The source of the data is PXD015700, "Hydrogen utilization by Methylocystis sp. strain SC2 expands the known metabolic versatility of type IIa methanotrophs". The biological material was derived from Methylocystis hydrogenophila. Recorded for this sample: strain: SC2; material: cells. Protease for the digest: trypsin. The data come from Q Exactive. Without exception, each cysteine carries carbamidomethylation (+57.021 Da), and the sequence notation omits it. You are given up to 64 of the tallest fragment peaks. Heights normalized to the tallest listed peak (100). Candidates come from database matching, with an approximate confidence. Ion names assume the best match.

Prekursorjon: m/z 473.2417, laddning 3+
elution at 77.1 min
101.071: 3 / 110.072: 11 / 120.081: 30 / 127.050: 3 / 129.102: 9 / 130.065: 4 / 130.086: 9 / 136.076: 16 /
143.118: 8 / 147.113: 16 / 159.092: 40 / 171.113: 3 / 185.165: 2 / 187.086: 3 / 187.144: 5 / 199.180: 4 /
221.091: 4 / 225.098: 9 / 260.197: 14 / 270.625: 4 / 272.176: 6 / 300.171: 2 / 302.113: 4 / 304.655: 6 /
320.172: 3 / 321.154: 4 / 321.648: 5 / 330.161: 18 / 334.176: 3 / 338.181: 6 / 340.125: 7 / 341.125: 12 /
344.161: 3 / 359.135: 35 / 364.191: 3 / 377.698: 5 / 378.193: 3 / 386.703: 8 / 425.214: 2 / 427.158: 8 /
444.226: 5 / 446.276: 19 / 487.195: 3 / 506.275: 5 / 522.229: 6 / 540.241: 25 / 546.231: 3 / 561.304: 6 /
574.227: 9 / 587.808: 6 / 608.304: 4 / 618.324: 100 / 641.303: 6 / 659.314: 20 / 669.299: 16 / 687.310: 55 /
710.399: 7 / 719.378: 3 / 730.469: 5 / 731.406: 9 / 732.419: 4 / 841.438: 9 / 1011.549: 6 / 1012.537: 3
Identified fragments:
- 110.072: Imm-H
- 120.081: Imm-F
- 129.102: y1-H2O
- 130.086: y1-NH3
- 143.118: int IG-CO
- 147.113: y1
- 159.092: Imm-W
- 171.113: int IG
- 225.098: int SH
- 260.197: y2
- 270.625: b5++
- 272.176: int WI-CO
- 300.171: int WI
- 302.113: int DW
- 320.172: b3-H2O
- 338.181: b3
- 340.125: int HSD
- 344.161: b6++
- 359.135: int GDW
- 425.214: b4
- 427.158: int SHSD
- 446.276: y3
- 487.195: int HSDF
- 522.229: b5-H2O
- 540.241: b5
- 561.304: y4
- 618.324: y5
- 659.314: a6
- 669.299: b6-H2O
- 687.310: b6
- 731.406: y6
Candidate sequences:
  LSHSDFIGDWIK	very strong, 99%
Modifications: none
Molecular formula: C66H96N16O19
Bond coverage: 9 of 11
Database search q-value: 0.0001
Order not fixed by the main ion series: L1-H3